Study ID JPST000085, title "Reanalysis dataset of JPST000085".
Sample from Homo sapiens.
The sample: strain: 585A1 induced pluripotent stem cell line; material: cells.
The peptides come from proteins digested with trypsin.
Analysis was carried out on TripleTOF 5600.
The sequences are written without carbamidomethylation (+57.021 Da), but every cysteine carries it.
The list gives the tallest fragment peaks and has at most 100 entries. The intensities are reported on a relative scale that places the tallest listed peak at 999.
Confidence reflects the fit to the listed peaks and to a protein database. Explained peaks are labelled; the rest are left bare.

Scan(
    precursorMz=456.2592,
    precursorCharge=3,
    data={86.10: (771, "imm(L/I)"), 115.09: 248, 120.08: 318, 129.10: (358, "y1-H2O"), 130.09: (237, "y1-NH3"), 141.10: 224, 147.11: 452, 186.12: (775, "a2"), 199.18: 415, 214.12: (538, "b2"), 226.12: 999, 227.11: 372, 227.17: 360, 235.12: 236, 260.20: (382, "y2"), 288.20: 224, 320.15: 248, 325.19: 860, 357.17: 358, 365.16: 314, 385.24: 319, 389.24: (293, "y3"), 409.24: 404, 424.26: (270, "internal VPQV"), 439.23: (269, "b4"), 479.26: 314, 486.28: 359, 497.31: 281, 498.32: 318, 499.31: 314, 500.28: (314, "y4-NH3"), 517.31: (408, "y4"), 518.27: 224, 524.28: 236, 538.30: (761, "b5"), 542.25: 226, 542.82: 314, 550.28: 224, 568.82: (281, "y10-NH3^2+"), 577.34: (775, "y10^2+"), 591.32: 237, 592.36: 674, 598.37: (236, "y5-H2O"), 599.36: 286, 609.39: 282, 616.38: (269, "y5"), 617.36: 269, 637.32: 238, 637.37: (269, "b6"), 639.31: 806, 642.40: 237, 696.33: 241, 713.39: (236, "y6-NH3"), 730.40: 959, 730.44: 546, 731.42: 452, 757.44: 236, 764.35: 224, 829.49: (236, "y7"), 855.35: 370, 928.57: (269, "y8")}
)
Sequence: NVPQVVNVQELK
Conf.: firm
PTMs: none
Molecular formula: C60H103N17O19
Calculated monoisotopic mass: 1365.7616 Da
Explained intensity: 34%
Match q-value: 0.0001
Protein: Nuclear pore complex protein Nup214 (NUP214, P35658)
Species: Homo sapiens